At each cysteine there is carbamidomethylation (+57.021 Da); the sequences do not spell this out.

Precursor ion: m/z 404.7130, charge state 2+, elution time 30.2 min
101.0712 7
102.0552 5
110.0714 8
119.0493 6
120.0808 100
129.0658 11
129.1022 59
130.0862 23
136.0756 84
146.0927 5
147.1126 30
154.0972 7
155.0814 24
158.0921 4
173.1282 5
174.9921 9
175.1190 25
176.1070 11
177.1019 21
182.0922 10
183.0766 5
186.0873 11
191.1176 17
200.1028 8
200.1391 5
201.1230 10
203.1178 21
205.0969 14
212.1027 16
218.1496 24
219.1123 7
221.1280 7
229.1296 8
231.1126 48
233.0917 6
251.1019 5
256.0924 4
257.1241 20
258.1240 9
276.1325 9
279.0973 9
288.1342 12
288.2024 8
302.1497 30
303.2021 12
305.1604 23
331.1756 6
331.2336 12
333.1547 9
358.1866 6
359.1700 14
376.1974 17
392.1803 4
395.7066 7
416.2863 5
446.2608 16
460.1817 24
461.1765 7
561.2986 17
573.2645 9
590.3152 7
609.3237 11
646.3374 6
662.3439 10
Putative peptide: QAYDLAK, probability 99%
Elemental formula: C36H57N9O12
Intensity explained: 36%
From protein: Sister chromatid cohesion protein PDS5 homolog B (PDS5B, Q9NTI5)
Location: 213-219
Species: Homo sapiens
Neutral mass: 807.411 Da
Peak identities: 136.0756 [immonium Y], 129.1022 [y1-H2O], 147.1126 [y1], 460.1817 [b4-H2O], 218.1496 [y2], 130.0862 [y1-NH3], 446.2608 [y4], 331.2336 [y3], 609.3237 [y5], 662.3439 [y6-H2O], 201.1230 [y2-NH3], 182.0922 [b2-H2O], 573.2645 [b5-H2O], 200.1028 [b2], 395.7066 [prec-H2O++], 101.0712 [a1], 200.1391 [y2-H2O], 183.0766 [b2-NH3], 392.1803 [int YDL]

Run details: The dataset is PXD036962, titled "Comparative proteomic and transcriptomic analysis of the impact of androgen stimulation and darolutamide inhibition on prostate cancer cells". The sample under study is from Homo sapiens. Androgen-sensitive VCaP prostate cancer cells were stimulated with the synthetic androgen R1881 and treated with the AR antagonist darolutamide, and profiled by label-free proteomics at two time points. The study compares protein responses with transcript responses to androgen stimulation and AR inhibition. Sample conditions: strain: VCaP; material: prostate cancer cell line. Enzymatic digestion was performed using trypsin. MS instrument: Q Exactive Plus | fragmentation: HCD.